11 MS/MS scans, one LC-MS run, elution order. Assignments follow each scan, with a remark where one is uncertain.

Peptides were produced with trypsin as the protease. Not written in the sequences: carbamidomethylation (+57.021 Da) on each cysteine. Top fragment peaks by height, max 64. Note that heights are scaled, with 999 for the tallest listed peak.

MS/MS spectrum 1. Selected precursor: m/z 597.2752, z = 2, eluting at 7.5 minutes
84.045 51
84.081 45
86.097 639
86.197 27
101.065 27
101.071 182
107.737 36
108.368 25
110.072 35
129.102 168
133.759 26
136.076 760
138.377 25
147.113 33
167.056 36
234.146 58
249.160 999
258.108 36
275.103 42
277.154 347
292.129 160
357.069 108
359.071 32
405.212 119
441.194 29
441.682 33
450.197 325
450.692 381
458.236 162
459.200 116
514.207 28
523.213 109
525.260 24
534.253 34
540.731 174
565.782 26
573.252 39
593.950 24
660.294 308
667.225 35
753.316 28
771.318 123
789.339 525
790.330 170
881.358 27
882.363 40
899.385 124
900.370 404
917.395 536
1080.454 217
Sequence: unassigned
Precursor neutral mass: 1192.536 Da

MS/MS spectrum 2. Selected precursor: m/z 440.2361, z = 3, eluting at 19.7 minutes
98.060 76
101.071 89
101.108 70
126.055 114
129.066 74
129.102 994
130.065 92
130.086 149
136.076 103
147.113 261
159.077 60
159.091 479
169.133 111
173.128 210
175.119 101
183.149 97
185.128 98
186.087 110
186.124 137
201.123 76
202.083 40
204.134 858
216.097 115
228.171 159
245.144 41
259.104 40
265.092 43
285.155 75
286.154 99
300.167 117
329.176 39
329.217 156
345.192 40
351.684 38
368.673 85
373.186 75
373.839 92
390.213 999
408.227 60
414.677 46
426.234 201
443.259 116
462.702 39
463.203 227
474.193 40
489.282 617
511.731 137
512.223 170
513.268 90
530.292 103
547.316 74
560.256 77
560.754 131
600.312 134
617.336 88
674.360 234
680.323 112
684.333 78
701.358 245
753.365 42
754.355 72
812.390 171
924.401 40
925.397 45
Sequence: no confident match
Precursor neutral mass: 1317.686 Da

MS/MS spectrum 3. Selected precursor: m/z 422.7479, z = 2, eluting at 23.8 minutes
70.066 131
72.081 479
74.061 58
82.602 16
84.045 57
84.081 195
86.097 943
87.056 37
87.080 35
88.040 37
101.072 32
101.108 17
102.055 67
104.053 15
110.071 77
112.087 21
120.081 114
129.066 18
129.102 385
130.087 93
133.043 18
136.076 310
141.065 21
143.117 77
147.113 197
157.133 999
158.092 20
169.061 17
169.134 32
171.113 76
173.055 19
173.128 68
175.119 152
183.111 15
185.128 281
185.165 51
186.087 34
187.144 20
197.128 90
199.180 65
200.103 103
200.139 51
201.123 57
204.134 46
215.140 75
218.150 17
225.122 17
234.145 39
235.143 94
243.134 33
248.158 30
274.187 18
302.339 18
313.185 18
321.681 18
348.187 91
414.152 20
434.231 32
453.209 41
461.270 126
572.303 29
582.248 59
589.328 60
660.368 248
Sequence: AIAQLNSK (confidence 0.95)
Matched intensity: 59% | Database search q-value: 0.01 | Source protein: Neprilysin (MME, P08473) | Precursor neutral mass: 843.481 Da
Fragment ions:
- 147.113: y1
- 234.145: y2
- 348.187: y3
- 461.270: y4
- 589.328: y5
- 660.368: y6
- 185.128: b2
- 129.102: y1-H2O
- 130.087: y1-NH3
- 572.303: y5-NH3
- 321.681: y6-H2O++
- 157.133: a2
- 200.103: int. AQ
- 313.185: int. IAQ
- 84.045: Q-NH3 immonium
- 84.081: K-NH3 immonium
- 86.097: L/I immonium
- 87.056: N immonium
- 101.072: Q immonium
- 101.108: K immonium

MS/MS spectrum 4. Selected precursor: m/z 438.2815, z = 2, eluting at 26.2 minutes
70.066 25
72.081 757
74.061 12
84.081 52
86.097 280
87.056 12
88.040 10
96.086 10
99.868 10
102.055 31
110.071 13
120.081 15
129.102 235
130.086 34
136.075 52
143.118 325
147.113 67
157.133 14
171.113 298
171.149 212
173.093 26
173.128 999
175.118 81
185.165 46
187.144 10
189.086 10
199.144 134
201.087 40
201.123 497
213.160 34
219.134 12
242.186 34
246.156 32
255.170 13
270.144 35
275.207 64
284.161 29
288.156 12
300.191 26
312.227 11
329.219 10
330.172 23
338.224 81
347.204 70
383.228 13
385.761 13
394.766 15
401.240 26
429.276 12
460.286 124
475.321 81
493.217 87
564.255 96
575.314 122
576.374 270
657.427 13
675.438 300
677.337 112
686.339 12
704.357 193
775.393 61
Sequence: SLVTSLKK (confidence 0.90)
Matched intensity: 63% | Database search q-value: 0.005 | Precursor neutral mass: 874.548 Da
Fragment ions:
- 147.113: y1
- 275.207: y2
- 475.321: y4
- 576.374: y5
- 675.438: y6
- 338.224: y6++
- 394.766: y7++
- 201.123: b2
- 300.191: b3
- 401.240: b4
- 129.102: y1-H2O
- 130.086: y1-NH3
- 657.427: y6-H2O
- 329.219: y6-H2O++
- 385.761: y7-H2O++
- 383.228: b4-H2O
- 173.128: a2
- 429.276: precursor-H2O++
- 185.165: int. LV-CO
- 189.086: int. TS
- 213.160: int. LV
- 242.186: int. LK
- 270.144: int. VTS-H2O
- 288.156: int. VTS
- 72.081: V immonium
- 74.061: T immonium
- 84.081: K-NH3 immonium
- 86.097: L/I immonium

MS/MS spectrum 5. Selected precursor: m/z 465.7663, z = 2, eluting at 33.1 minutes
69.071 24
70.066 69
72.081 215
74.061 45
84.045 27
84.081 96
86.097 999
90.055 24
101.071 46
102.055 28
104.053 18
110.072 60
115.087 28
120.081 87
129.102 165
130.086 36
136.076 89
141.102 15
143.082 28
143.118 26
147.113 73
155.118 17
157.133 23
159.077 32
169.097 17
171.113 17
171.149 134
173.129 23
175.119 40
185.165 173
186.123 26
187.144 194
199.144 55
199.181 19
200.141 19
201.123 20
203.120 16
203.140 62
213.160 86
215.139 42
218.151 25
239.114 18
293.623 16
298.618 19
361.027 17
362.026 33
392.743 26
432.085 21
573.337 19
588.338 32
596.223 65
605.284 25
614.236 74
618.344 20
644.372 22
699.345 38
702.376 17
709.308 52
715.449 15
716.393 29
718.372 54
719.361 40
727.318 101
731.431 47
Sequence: no confident match
Precursor neutral mass: 929.518 Da

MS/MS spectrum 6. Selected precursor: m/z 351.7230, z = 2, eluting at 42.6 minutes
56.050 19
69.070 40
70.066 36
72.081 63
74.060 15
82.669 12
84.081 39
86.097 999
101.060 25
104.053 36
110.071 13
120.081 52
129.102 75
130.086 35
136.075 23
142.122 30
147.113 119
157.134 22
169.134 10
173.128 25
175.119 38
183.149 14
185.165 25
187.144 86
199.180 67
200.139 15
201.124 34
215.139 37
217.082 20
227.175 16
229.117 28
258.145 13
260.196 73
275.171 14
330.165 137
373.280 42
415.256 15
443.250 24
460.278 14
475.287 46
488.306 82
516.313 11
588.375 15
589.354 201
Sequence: unknown
Precursor neutral mass: 701.431 Da

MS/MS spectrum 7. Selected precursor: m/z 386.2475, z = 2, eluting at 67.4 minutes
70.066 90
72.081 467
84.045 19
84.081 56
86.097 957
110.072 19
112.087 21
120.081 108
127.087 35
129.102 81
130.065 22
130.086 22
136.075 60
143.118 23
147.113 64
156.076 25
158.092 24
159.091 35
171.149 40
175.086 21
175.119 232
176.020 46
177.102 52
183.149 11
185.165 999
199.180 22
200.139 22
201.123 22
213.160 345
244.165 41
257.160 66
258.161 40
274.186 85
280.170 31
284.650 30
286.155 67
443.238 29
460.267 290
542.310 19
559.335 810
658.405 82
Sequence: no confident match
Precursor neutral mass: 770.480 Da

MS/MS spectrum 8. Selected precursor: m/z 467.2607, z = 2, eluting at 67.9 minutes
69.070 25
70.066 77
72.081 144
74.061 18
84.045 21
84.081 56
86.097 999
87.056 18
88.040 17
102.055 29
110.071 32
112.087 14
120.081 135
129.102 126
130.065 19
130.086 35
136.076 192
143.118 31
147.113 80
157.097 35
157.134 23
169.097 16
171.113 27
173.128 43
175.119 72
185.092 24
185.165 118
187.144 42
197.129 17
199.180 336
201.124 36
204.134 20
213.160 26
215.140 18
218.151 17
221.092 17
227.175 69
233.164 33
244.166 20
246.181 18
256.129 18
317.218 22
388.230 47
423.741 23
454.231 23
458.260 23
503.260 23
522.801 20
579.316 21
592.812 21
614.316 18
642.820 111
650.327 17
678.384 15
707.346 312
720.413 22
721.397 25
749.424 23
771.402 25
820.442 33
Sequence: ILGFQGGNK (confidence 0.75)
Precursor neutral mass: 932.507 Da
Fragment ions:
- 147.113: y1
- 503.260: y5
- 650.327: y6
- 707.346: y7
- 820.442: y8
- 227.175: b2
- 129.102: y1-H2O
- 130.086: y1-NH3
- 199.180: a2
- 458.260: precursor-H2O++
- 143.118: int. LG-CO
- 171.113: int. LG
- 84.045: Q-NH3 immonium
- 84.081: K-NH3 immonium
- 86.097: L/I immonium
- 87.056: N immonium
- 120.081: F immonium

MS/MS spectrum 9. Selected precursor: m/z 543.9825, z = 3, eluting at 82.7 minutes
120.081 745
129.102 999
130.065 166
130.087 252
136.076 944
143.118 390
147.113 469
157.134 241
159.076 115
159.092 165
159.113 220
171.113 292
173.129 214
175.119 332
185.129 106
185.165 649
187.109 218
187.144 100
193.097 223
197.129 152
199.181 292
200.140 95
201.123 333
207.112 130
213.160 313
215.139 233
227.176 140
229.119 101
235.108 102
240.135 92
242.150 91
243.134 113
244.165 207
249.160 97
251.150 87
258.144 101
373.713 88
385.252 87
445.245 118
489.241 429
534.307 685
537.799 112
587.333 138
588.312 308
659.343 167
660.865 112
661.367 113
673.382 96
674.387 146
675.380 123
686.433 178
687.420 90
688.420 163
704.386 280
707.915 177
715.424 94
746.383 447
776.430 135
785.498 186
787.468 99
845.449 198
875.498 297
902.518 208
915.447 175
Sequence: KIPSFIVVSAVGQER (confidence 0.99)
Matched intensity: 20% | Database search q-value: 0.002 | Precursor neutral mass: 1628.926 Da
Fragment ions:
- 175.119: y1
- 489.241: y4
- 588.312: y5
- 659.343: y6
- 746.383: y7
- 845.449: y8
- 686.433: b6
- 785.498: b7
- 120.081: F immonium

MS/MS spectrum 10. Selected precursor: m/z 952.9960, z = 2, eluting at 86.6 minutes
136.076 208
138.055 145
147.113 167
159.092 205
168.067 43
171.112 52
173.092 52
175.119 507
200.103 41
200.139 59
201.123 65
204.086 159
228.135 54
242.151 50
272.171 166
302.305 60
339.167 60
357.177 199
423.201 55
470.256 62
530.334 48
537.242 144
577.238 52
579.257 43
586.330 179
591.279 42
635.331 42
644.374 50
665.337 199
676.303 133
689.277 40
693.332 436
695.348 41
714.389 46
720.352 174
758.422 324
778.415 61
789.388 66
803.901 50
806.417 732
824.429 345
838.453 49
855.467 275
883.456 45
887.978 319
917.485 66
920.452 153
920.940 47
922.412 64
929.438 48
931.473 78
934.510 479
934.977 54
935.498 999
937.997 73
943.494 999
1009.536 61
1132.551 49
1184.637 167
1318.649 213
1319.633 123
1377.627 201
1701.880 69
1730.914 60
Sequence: unassigned
Precursor neutral mass: 1903.977 Da

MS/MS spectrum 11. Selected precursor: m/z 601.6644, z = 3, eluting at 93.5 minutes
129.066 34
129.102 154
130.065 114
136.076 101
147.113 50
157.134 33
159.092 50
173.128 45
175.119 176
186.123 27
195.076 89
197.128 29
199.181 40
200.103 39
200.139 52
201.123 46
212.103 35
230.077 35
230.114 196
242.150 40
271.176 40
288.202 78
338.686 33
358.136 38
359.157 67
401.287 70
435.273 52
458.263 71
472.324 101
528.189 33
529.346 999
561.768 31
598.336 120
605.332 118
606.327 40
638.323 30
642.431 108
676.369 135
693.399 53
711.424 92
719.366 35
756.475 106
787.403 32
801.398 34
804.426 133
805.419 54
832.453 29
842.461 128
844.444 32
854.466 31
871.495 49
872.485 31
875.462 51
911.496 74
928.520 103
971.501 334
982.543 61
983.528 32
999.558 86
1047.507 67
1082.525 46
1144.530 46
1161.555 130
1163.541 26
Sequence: LQIQFQQLQASETLR (confidence 0.85)
Matched intensity: 18% | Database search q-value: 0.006 | Source protein: A-kinase anchor protein 9 (AKAP9, Q99996) | Precursor neutral mass: 1801.971 Da
Fragment ions:
- 175.119: y1
- 288.202: y2
- 605.332: y5
- 676.369: y6
- 338.686: y6++
- 804.426: y7
- 242.150: b2
- 999.558: b8
- 271.176: y2-NH3
- 186.123: y3-H2O++
- 787.403: y7-NH3
- 982.543: b8-NH3